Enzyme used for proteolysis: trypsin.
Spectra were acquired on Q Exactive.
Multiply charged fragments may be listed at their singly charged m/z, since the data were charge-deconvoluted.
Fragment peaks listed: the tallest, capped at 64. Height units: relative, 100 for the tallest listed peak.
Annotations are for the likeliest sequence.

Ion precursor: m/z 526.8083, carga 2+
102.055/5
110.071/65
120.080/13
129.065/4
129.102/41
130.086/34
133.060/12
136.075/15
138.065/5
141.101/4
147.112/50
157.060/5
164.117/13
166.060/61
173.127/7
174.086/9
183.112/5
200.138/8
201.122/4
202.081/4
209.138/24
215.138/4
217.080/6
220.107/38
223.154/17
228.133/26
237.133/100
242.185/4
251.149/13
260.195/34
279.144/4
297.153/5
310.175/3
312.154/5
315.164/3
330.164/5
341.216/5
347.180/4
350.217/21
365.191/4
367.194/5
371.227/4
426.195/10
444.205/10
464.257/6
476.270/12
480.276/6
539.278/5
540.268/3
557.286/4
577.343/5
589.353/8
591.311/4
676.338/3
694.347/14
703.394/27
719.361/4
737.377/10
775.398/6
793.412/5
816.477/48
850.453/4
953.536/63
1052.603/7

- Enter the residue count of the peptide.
  It has 9 residues.

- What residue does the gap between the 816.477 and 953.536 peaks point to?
  The spacing of 137.059 matches histidine (H), whose residue mass is 137.059.

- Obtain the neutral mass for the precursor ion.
  1051.602 Da; that is (m/z − 1.00728) times 2.

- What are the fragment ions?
  y1 +K = 147.11, y2 +I = 260.20, y4 +SE = 476.27, y5 +I = 589.35, y6 +N = 703.39, y7 +I = 816.48, y8 +H = 953.54, b2 +VH = 237.13, b3 +I = 350.22, b4 +N = 464.26, b5 +I = 577.34, b7 +SE = 793.41, y1-H2O = 129.10, y1-NH3 = 130.09, y2-H2O = 242.19, y3-H2O = 371.23, b7-H2O = 775.40, a2 = 209.14, precursor = 1052.60, int IS-CO = 173.13, int IS-H2O = 183.11, int IN-CO = 200.14, int IS = 201.12, int SE = 217.08, int HI-CO = 223.15, int IN = 228.13, int HI = 251.15, int NIS-H2O = 297.15, int ISE-H2O = 312.15, int NIS = 315.16, int ISE = 330.16, int INI = 341.22, int HIN = 365.19, int NISE = 444.21, immonium E = 102.06, immonium H = 110.07

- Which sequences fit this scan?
  * VHINISEIK (prob. 99%)

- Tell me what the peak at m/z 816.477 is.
  At m/z 816.477: y7, corresponding to the last 7 residues (INISEIK), charge 1+.

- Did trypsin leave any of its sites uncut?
  Missed cleavages: none.

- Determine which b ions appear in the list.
  b2, b3, b4, b5 and b7.